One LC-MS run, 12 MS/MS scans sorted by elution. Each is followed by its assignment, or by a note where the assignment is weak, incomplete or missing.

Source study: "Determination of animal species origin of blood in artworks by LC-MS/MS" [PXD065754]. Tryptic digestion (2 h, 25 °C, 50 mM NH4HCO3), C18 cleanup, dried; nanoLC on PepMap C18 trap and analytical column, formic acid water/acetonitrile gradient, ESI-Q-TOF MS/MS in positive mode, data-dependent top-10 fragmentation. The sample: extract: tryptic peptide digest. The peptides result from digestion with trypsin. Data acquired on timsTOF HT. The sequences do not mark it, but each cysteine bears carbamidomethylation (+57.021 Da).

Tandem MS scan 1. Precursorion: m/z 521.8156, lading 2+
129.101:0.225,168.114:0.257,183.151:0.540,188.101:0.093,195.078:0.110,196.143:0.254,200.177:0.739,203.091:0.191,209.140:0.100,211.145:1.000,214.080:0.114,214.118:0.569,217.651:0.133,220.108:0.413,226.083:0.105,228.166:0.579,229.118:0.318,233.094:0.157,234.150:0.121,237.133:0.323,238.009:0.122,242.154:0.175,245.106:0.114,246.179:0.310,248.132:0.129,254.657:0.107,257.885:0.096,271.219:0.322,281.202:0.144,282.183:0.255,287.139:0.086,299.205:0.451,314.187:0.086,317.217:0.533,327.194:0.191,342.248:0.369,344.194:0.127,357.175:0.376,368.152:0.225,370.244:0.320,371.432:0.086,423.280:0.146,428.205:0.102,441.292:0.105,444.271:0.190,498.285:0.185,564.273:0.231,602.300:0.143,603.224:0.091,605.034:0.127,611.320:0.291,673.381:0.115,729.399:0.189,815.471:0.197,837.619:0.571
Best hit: KVAAALGDAVK [95%]
What each peak is:
  129.101 y1-H2O
  200.177 a2
  211.145 b2-NH3
  214.118 int AAA
  228.166 b2
  246.179 y2
  281.202 b3-H2O
  282.183 b3-NH3
  299.205 b3
  317.217 y3
  342.248 a4
  357.175 int ALGD
  370.244 b4
  673.381 y7
  815.471 y9

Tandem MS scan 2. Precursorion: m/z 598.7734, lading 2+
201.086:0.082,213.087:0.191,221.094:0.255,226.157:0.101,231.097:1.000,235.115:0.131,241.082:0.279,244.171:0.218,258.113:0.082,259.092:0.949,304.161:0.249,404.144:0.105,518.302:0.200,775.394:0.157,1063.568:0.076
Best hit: EEYGAETLER [85%]
What each peak is:
  201.086 int AE
  221.094 int YG
  231.097 a2
  241.082 b2-H2O
  259.092 b2
  304.161 y2
  404.144 b3-H2O
  518.302 y4
  775.394 y7

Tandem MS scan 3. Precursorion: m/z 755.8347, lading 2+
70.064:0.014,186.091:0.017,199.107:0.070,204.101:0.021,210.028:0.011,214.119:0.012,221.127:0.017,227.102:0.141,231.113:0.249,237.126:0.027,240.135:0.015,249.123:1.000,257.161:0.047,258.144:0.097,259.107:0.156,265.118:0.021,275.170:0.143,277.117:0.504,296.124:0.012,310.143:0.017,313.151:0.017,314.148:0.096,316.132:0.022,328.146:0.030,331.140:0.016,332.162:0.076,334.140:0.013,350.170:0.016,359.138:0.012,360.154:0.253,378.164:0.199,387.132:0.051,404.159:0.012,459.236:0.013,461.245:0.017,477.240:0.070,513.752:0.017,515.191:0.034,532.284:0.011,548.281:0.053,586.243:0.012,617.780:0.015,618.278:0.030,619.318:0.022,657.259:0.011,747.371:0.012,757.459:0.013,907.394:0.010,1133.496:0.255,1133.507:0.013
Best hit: EFTPECQAAW(ox)QK [75%]
What each peak is:
  70.064 immonium P
  199.107 int TP
  227.102 int PE
  249.123 a2
  257.161 y2-H2O
  258.144 y2-NH3
  259.107 b2-H2O
  275.170 y2
  277.117 b2
  331.140 int W(ox)Q
  350.170 a3
  360.154 b3-H2O
  378.164 b3
  387.132 int PEC
  459.236 y3-H2O
  477.240 y3
  515.191 int PECQ
  548.281 y4
  586.243 b5-H2O
  617.780 y10(2+)
  619.318 y5
  657.259 int PECQAA
  747.371 y6
  907.394 y7
  1133.507 y9

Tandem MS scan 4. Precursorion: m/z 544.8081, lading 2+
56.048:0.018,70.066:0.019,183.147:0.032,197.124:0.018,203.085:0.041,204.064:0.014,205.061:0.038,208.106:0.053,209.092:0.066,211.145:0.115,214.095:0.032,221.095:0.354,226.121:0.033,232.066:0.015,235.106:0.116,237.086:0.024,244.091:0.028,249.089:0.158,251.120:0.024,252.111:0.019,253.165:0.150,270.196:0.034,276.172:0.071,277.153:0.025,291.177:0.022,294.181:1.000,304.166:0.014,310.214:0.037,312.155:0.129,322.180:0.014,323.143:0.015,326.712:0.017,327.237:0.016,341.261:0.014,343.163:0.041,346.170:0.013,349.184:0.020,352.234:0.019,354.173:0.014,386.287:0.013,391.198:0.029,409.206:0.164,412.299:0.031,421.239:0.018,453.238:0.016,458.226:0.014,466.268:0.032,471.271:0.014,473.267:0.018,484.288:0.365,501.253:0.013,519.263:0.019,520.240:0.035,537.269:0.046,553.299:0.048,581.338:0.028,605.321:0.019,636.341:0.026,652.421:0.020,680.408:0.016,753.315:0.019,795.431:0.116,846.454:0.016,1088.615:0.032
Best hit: LRVDPVN(deam)FK [95%]
What each peak is:
  70.066 immonium P
  253.165 b2-NH3
  270.196 b2
  276.172 y2-H2O
  277.153 y2-NH3
  291.177 b5(2+)
  294.181 y2
  312.155 int VDP
  341.261 a3
  352.234 b3-NH3
  391.198 y3-H2O
  409.206 y3
  466.268 b4-H2O
  484.288 b4
  581.338 b5
  605.321 y5
  680.408 b6
  795.431 b7
  1088.615 parent

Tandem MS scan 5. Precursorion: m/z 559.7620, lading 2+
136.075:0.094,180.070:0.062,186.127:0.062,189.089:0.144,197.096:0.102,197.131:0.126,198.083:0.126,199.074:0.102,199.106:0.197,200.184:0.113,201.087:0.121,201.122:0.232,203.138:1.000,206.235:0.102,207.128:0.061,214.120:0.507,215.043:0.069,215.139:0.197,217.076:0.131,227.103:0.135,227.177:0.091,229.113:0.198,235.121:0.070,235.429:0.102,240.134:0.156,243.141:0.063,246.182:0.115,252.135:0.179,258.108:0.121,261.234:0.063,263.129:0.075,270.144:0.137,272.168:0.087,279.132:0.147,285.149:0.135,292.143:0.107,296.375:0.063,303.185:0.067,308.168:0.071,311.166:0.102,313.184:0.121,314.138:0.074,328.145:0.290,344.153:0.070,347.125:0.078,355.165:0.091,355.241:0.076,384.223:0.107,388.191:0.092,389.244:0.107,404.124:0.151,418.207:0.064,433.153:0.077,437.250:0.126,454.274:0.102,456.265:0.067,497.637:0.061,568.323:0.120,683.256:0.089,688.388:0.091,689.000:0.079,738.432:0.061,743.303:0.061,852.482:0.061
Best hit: VNVADCGAEAL [50%]
What each peak is:
  186.127 a2
  203.138 y2
  214.120 b2
  258.108 int GAE
  313.184 b3
  384.223 b4
  404.124 int ADCG

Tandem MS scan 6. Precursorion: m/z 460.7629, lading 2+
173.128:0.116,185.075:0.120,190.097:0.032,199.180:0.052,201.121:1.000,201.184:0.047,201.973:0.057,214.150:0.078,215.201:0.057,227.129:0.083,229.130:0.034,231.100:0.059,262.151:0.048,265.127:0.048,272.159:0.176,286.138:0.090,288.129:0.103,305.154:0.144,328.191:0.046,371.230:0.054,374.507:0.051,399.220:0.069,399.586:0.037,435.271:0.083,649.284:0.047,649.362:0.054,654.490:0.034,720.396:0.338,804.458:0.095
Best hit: SIAVDLFR [95%]
What each peak is:
  173.128 a2
  201.121 b2
  272.159 b3
  286.138 int AVD
  305.154 y2-NH3
  371.230 b4
  399.220 int IAVD
  435.271 y3
  649.362 y5
  720.396 y6

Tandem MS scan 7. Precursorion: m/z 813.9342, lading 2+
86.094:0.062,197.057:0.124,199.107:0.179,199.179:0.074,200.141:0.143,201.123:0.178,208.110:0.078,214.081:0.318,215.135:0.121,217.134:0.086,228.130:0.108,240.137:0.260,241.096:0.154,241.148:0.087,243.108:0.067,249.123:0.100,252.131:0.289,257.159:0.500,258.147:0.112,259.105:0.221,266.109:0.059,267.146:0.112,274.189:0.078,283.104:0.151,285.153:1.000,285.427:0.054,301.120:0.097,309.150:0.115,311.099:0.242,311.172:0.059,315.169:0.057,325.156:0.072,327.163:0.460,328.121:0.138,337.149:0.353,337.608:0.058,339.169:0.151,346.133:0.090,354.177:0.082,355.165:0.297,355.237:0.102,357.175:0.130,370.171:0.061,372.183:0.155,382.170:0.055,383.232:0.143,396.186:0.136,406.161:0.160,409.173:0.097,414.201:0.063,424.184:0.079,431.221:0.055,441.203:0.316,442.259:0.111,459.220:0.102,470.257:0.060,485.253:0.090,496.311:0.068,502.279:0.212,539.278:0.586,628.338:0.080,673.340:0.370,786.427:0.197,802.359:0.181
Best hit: GNLSSPTAILGNPMVR [75%]
What each peak is:
  86.094 immonium L/I
  257.159 a3
  267.146 b3-H2O
  274.189 y2
  285.153 b3
  354.177 b4-H2O
  355.165 b4-NH3
  357.175 int SPTA
  372.183 b4
  431.221 a5
  441.203 b5-H2O
  459.220 b5
  485.253 y4-NH3
  496.311 int PTAIL
  502.279 y4
  628.338 y12(2+)
  673.340 y6
  786.427 y7

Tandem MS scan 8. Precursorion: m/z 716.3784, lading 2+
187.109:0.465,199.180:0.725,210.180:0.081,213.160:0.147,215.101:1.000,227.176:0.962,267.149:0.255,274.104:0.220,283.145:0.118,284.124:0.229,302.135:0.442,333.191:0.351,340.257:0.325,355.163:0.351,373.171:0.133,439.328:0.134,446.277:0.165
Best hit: DVSADQVATVLWK [80%]
What each peak is:
  187.109 a2
  213.160 int VL
  215.101 b2
  274.104 int SAD
  284.124 b3-H2O
  302.135 b3
  333.191 y2
  355.163 b4-H2O
  373.171 b4
  446.277 y3

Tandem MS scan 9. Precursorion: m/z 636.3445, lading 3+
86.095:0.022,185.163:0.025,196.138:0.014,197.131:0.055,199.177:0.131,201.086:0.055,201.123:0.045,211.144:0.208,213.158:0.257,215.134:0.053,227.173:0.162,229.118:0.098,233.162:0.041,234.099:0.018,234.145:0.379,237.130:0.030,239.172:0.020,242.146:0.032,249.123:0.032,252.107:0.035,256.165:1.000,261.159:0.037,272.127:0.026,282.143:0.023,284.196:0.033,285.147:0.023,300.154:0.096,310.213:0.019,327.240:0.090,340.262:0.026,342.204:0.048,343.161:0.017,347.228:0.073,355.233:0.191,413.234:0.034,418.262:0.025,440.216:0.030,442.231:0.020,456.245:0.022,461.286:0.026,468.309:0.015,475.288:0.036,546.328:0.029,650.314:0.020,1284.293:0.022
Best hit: AALVEAVNHIDDIAGALSK [90%]
What each peak is:
  86.095 immonium L/I
  185.163 int LV-CO
  201.086 int EA
  201.123 y4-NH3(2+)
  213.158 int LV
  229.118 int VE
  234.145 y2
  252.107 int NH
  256.165 b3
  282.143 int VEA-H2O
  284.196 int ALV
  300.154 int VEA
  327.240 a4
  342.204 int LVE
  347.228 y3
  355.233 b4
  418.262 y4
  475.288 y5
  546.328 y6

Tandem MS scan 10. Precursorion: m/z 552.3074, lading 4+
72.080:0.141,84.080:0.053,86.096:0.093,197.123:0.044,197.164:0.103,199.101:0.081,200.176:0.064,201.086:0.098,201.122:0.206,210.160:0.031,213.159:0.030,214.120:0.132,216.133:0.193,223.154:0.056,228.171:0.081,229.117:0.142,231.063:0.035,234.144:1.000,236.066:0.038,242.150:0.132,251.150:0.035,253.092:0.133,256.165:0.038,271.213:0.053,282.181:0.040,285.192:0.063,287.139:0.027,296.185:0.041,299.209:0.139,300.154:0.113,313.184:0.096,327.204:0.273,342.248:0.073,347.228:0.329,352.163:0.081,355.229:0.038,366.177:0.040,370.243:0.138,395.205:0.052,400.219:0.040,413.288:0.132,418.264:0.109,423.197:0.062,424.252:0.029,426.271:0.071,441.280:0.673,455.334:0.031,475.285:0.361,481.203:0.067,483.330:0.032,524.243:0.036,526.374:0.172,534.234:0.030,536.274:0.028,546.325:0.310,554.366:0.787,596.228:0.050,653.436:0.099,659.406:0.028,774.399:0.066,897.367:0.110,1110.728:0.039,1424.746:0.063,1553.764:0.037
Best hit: KVAAALVEAVN(deam)HIDDIAGALSK [90%]
What each peak is:
  72.080 immonium V
  84.080 immonium K-NH3
  86.096 immonium L/I
  200.176 a2
  201.086 int EA
  201.122 y4-NH3(2+)
  210.160 b2-H2O
  213.159 int LV
  214.120 int AAA
  216.133 y2-H2O
  223.154 int HI-CO
  228.171 b2
  229.117 int VE
  234.144 y2
  242.150 int VAA
  251.150 int HI
  253.092 int N(deam)H
  256.165 int AAL
  271.213 a3
  282.181 b3-NH3
  299.209 b3
  300.154 int VEA
  313.184 int VAAA
  327.204 int AAAL
  342.248 a4
  347.228 y3
  352.163 int VN(deam)H
  366.177 int N(deam)HI
  370.243 b4
  413.288 a5
  418.264 y4
  423.197 int AVN(deam)H
  424.252 b5-NH3
  441.280 b5
  475.285 y5
  481.203 int N(deam)HID
  526.374 a6
  546.325 y6
  554.366 b6
  653.436 b7
  659.406 y7
  774.399 b15(2+)
  1424.746 y14
  1553.764 y15

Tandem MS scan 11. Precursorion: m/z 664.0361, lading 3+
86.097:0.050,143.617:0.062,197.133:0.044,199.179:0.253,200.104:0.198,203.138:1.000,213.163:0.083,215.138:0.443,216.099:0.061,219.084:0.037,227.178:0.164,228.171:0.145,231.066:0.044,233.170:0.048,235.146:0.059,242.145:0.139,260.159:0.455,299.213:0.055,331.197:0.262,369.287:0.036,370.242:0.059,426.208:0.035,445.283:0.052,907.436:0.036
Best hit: KVAAALVEAVNHIDDIAGAL [90%]
What each peak is:
  86.097 immonium L/I
  200.104 int AGA
  203.138 y2
  228.171 b2
  260.159 y3
  331.197 y4
  370.242 b4

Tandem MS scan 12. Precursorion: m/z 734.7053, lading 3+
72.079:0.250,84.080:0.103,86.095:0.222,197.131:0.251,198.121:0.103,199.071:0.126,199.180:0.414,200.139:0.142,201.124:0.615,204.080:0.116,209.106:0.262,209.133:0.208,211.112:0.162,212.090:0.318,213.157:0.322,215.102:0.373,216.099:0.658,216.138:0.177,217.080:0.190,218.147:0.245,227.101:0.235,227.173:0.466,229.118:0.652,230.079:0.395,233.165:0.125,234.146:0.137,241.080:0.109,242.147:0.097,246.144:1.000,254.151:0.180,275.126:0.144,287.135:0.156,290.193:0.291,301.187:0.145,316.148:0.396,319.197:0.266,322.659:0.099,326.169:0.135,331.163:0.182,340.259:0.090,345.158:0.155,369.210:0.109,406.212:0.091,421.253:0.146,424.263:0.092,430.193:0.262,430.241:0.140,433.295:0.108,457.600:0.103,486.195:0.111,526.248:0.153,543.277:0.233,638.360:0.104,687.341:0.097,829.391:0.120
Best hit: SLDNISQALSELSNLHAYNL [85%]
What each peak is:
  86.095 immonium L/I
  201.124 b2
  229.118 y2-NH3
  246.144 y2
  287.135 int SQA
  316.148 b3
  430.193 b4
  526.248 b5-NH3
  543.277 b5
  829.391 b8